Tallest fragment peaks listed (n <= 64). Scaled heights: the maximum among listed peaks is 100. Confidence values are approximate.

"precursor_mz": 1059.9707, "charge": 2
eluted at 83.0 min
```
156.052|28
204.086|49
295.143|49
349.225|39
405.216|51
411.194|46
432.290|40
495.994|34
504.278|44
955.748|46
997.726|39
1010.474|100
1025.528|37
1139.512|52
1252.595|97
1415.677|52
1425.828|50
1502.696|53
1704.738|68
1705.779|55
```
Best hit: NSNVDSSYLESLYQSC(+57.02)PR
How sure: probable, 90%
Lower-ranked matches: none found
Calculated mass: 2117.9324 Da; Precursor error: -2.6 ppm; Matched intensity: 46%; Protein: Zinc finger CCCH-type antiviral protein 1 (ZC3HAV1, Q7Z2W4); Order taken from the database: N1-V4, D5-S6, S11-R18
Interpreted peaks:
```
156.052|28 unassigned
204.086|49 unassigned
295.143|49 unassigned
349.225|39 unassigned
405.216|51 internal LYQ
411.194|46 unassigned
432.290|40 unassigned
495.994|34 unassigned
504.278|44 unassigned
955.748|46 unassigned
997.726|39 unassigned
1010.474|100 y(8)
1025.528|37 unassigned
1139.512|52 y(9)
1252.595|97 y(10)
1415.677|52 y(11)
1425.828|50 unassigned
1502.696|53 y(12)
1704.738|68 y(14)
1705.779|55 unassigned
```

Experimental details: Organism of origin: Homo sapiens. Sample conditions: material: retinal pigment epithelium, organelle-enriched fraction; clinical group: no AMD (Minnesota Grading System stage 1). Digestion of the proteins employed trypsin. The instrument used was Orbitrap Fusion Lumos.